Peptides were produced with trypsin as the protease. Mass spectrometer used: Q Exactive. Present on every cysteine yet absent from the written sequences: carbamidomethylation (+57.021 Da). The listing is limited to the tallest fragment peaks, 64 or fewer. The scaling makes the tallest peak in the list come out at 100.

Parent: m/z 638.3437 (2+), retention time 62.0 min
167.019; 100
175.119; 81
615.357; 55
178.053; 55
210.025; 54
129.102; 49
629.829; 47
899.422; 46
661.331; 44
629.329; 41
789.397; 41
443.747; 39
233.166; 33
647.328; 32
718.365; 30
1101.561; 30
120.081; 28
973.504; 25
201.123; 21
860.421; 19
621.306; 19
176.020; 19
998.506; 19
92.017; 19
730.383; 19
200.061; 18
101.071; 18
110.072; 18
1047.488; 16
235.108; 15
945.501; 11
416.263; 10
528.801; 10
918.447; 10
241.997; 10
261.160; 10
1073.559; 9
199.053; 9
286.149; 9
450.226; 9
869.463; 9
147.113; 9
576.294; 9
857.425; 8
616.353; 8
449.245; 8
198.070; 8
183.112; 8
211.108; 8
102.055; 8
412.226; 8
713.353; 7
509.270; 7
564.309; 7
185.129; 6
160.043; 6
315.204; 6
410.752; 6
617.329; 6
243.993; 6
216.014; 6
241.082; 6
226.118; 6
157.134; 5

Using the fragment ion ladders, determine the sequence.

The precursor is at m/z 638.3437, its charge is 2+, and its neutral mass is 1274.673 Da.

The y ladder begins at 19.018 (water plus a proton) and is read from the C-terminus:
y1 175.119: +156.101 = R
y3 416.263: +241.144 = a gap that may be L/I + Q (this step gives no order)
y 615.357: +199.094 = a gap that may be A + Q (this step gives no order)
y 730.383: +115.026 = D
Remainder from the last y ion to MH+: 545.30 = an unassigned stretch

b-ion ladder, read starting at the N-terminus, from a single proton (1.007):
b2 261.160: +260.153 = a gap that may be F + L/I (this step gives no order)
b 661.331: +400.171 = an unassigned stretch
b 718.365: +57.034 = G
b 789.397: +71.032 = A
b 860.421: +71.024 = A
b 973.504: +113.083 = L/I
b 1101.561: +128.057 = Q
The last b ion falls 156.11 short of MH+ minus water, which corresponds to R

Joining the ladders at b 261.160 and y 730.383: 285.14 = a gap that may be E + R, or V + W (this step gives no order)

Together the steps give (260.153 Da)(285.14 Da)DGAALQR, with each open stretch written as its mass. Mass does not tell L from I, so L stands for either.

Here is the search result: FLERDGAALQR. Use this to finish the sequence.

FL weighs 260.152, for the gap of 260.153.
ER weighs 285.144, for the gap of 285.14.
Calculated mass 1274.673 Da; observed 1274.673 Da.

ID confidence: 99%
Fragment ions: 101.071 (imm. Q); 102.055 (imm. E); 120.081 (imm. F); 157.134 (internal AL-28); 175.119 (y1); 185.129 (internal AL); 233.166 (a2); 261.160 (b2); 286.149 (y2-17); 416.263 (y3); 443.747 (y8^2); 615.357 (y6); 629.329 (precursor-18^2); 629.829 (precursor-17^2); 661.331 (b5); 713.353 (y7-17); 718.365 (b6); 730.383 (y7); 789.397 (b7); 860.421 (b8); 869.463 (y8-17); 973.504 (b9); 998.506 (y9-17); 1101.561 (b10)